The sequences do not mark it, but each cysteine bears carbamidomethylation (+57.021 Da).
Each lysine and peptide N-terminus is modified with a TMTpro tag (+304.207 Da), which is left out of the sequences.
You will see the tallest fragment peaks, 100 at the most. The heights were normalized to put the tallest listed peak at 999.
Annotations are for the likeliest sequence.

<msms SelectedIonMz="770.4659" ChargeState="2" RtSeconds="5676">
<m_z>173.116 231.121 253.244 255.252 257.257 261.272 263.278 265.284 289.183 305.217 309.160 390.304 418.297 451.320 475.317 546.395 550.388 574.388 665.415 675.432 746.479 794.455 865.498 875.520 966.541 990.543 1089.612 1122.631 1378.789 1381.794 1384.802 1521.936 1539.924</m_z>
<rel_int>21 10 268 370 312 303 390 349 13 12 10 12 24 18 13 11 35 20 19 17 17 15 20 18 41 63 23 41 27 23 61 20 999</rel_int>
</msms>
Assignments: [(451.320, "y1 +K"), (550.388, "y2 +V"), (665.415, "y3 +D"), (794.455, "y4 +E"), (865.498, "y5 +A"), (966.541, "y6 +T"), (1122.631, "y8 +GV"), (418.297, "b1 +L"), (475.317, "b2 +G"), (574.388, "b3 +V"), (675.432, "b4 +T"), (746.479, "b5 +A"), (875.520, "b6 +E"), (990.543, "b7 +D"), (1089.612, "b8 +V"), (390.304, "a1"), (546.395, "a3"), (1539.924, "precursor"), (305.217, "tag ion")]
Ranked matches:
#1 LGVTAEDVK, 90%
Modified residues: only the fixed ones | Share of listed intensity explained: 39% | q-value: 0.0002 | Source protein: Malate dehydrogenase (Mdh1, G3HDQ2) | Position in protein: 171-179 | Organism: Cricetulus griseus | Measured neutral mass: 1538.917 Da | Order taken from the database: none

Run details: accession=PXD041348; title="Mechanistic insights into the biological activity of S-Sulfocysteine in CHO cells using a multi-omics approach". The sample was prepared from Cricetulus griseus. Sample details: run type: fraction series; strain: CHO-K1 GS; material: cells; extract: tryptic peptides, high pH reversed-phase fraction; fraction: fraction 2. The enzyme used for digestion was trypsin. The instrument in this experiment was timsTOF Pro.